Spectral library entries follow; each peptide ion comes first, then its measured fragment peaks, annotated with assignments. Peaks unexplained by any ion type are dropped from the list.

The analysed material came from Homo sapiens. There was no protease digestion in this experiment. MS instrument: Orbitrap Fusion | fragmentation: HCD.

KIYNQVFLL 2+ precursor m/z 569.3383
[84.045,16] immonium Q-NH3
[84.081,26] immonium K-NH3
[86.097,100] immonium L/I
[101.072,7] immonium Q
[120.082,52] immonium F
[132.103,32] y1
[136.077,13] immonium Y
[227.178,6] y2-H2O
[233.167,8] int(FL-CO)
[243.112,6] int(NQ)
[245.189,29] y2
[261.163,6] int(FL)
[278.117,5] int(YN)
[324.183,4] b5(2+)
[373.718,5] b6(2+)
[392.259,7] y3
[405.254,5] b3
[406.177,8] int(YNQ)
[447.253,16] b7(2+)
[495.282,3] b8-NH3(2+)
[503.796,30] b8(2+)
[505.247,5] int(YNQV)
[560.336,4] precursor-H2O(2+)
[560.828,4] precursor-NH3(2+)
[630.332,8] b5-NH3
[647.359,18] b5
[718.433,4] a6
[729.402,7] b6-NH3
[746.429,41] b6
[865.504,5] a7
[876.473,6] b7-NH3
[893.498,84] b7
[1006.584,39] b8
ID confidence: very high, 99%

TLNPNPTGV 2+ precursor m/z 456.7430
[86.096,22] immonium L/I
[87.055,26] immonium N
[118.086,56] y1
[131.082,3] int(TG-CO)
[157.097,6] y2-H2O
[159.077,7] int(TG)
[171.113,19] int(PT-CO)
[175.108,64] y2
[181.097,6] int(PT-H2O)
[184.108,9] int(NP-CO)
[187.144,100] a2
[197.129,3] b2-H2O
[199.108,11] int(PT)
[212.103,47] int(NP)
[215.140,42] b2
[228.135,4] int(LN)
[238.120,3] int(PTG-H2O)
[256.130,4] int(PTG)
[276.156,8] y3
[326.147,9] int(NPN)
[329.183,25] b3
[355.198,6] y4-H2O
[373.209,36] y4
[410.205,6] int(PNPT)
[447.739,6] precursor-H2O(2+)
[448.237,6] precursor-H2O(2+) isotope
[540.280,21] b5
[566.296,5] y6-H2O
[584.306,15] y6
[637.331,3] b6
[680.338,9] y7-H2O
[698.350,14] y7
[720.370,6] b7-H2O
[721.358,7] b7-NH3
[738.380,29] b7
[777.390,4] b8-H2O
[778.379,6] b8-NH3
[795.401,18] b8
ID confidence: very high, 99%

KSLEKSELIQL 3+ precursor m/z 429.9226
[101.071,26] immonium Q
[132.102,69] y1
[173.128,7] int(SL-CO)
[189.087,4] int(SE-CO)
[198.124,4] b2-H2O
[201.123,5] int(SL)
[216.134,5] b2
[217.082,8] int(SE)
[242.150,14] y2-H2O
[243.134,55] y2-NH3
[260.161,6] y2
[329.219,5] b3
[330.166,8] int(SLE)
[401.720,6] b7(2+)
[440.251,9] b4-H2O
[449.256,7] b8-H2O(2+)
[449.752,4] b8-NH3(2+)
[458.261,74] b4
[505.798,10] b9-H2O(2+)
[514.804,100] b9(2+)
[569.828,18] b10-H2O(2+)
[570.322,26] b10-NH3(2+)
[578.833,67] b10(2+)
[586.357,9] b5
[673.390,4] b6
[784.421,6] b7-H2O
[802.430,11] b7
[897.502,4] b8-H2O
[915.514,20] b8
ID confidence: very high, 99%